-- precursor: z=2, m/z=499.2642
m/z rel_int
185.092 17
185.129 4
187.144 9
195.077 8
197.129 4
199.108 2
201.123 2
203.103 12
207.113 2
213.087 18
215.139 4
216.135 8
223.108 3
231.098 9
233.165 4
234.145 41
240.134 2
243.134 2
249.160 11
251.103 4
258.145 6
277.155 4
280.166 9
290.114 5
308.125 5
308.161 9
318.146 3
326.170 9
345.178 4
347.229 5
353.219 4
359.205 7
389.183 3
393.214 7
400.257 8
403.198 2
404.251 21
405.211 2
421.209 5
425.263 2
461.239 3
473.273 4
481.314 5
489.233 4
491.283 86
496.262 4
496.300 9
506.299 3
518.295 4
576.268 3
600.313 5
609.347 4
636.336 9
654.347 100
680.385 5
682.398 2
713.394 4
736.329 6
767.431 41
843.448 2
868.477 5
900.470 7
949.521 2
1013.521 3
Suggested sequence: ETLYSGISK 0.99
Formula: C44H72N10O16
Monoisotopic mass: 996.5128 Da
Error: +1.1 ppm
Share of listed intensity explained: 74%
Bond coverage: 7 of 8
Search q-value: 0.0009
Order not fixed by the main ion series: S8-K9
Ions assigned: 187.144 int(TL-CO), 197.129 int(TL-H2O), 201.123 int(IS), 203.103 a2+, 213.087 b2-H2O+, 215.139 int(TL), 216.135 y2-H2O+, 223.108 int(YS-CO), 231.098 b2+, 234.145 y2+, 240.134 int(SGI-H2O), 249.160 int(LY-CO), 251.103 int(YS), 258.145 int(SGI), 277.155 int(LY), 290.114 int(YSG-H2O), 308.125 int(YSG), 326.170 b3-H2O+, 345.178 int(SGIS), 347.229 y3+, 404.251 y4+, 421.209 int(LYSG), 473.273 y5-H2O+, 489.233 b4-H2O+, 491.283 y5+, 576.268 b5-H2O+, 636.336 y6-H2O+, 654.347 y6+, 767.431 y7+, 868.477 y8+

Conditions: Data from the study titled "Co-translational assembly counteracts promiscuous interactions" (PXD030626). Sample origin: Saccharomyces cerevisiae. Experimental condition: material: affinity pull-down eluate. enzyme=trypsin. Source instrument: Orbitrap Fusion Lumos. Fragments with a clear isotope pattern were recalculated as singly charged ions.